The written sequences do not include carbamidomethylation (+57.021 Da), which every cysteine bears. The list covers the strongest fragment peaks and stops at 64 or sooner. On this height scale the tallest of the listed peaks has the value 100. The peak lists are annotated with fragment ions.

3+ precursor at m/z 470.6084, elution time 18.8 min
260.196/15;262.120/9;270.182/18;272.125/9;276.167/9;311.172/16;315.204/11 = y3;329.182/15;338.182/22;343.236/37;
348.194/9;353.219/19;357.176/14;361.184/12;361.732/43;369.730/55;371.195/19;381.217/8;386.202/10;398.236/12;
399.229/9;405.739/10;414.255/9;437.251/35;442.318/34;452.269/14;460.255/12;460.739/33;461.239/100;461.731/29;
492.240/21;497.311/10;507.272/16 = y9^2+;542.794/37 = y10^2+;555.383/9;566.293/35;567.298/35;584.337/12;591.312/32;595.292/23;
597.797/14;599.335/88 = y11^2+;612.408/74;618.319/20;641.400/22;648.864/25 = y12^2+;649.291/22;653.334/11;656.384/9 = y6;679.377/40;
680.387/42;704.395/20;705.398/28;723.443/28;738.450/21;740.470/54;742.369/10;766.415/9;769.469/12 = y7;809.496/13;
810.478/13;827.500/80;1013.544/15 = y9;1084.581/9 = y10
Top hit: IVLADEINRAPAK (prob. 90%)
Modifications: none
Error: -0.3 ppm
Bonds covered: 7 of 12
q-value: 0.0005
Source protein: ATPase, AAA family (MXAN_5666, Q1D0L9)
Species: Myxococcus xanthus
Observed mass: 1408.803 Da
Cleavage: one end was not made by the enzyme

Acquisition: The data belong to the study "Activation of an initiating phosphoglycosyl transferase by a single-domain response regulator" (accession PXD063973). Material from Myxococcus xanthus DK 1622 was analysed. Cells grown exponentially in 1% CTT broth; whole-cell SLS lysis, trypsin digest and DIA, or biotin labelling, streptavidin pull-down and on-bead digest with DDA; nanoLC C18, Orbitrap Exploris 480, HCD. Sample details: strain: DK1622 background; material: cells. The sample was digested using trypsin. Spectra were recorded on Orbitrap Exploris 480 using HCD fragmentation.